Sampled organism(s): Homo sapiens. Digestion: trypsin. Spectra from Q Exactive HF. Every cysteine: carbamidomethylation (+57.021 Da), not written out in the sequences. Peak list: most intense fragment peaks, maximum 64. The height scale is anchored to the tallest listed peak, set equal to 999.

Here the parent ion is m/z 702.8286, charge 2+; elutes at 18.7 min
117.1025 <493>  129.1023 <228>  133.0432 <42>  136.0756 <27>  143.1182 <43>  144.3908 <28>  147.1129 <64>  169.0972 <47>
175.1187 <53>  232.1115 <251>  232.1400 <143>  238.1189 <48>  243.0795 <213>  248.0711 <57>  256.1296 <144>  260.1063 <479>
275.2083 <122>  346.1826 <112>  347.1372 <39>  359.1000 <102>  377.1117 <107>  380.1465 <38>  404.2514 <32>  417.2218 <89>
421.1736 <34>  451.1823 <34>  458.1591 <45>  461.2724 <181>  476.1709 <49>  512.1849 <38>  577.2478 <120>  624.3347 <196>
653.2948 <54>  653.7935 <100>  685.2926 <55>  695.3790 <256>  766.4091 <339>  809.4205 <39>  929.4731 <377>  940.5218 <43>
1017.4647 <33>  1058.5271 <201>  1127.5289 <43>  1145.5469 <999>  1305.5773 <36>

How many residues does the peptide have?
A total of 12 residues.

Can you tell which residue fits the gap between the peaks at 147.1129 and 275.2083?
The gap is 128.0954, which matches lysine (K), residue mass 128.0950.

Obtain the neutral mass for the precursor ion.
1403.643 Da = 2 × (m/z − 1.00728).

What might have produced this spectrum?
VCSQ(+0.98)YAAYGEKK
Match confidence: 99%
Not ruled out: none

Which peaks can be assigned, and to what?
147.1129 y1; 275.2083 y2; 404.2514 y3; 461.2724 y4; 624.3347 y5; 695.3790 y6; 766.4091 y7; 929.4731 y8; 1145.5469 y10; 1305.5773 y11; 653.2948 y11++; 260.1063 b2; 347.1372 b3; 129.1023 y1-H2O; 1127.5289 y10-H2O; 232.1115 a2; 248.0711 internal-CS; 359.1000 internal-CSQ(+0.98)-H2O; 377.1117 internal-CSQ(+0.98); 380.1465 internal-SQ(+0.98)Y; 421.1736 internal-AYGE; 451.1823 internal-SQ(+0.98)YA; 133.0432 C(cam) immonium; 136.0756 Y immonium

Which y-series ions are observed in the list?
y1, y2, y3, y4, y5, y6, y7, y8, y10 and y11.

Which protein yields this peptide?
Vitamin D-binding protein (GC, P02774), residues 219 to 230.

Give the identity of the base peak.
m/z 1145.5469 is labelled y10, which refers to the last 10 residues (SQYAAYGEKK), charge 1+.

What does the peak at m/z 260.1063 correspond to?
Identity of m/z 260.1063: b2 - the first 2 residues (VC), charge 1+.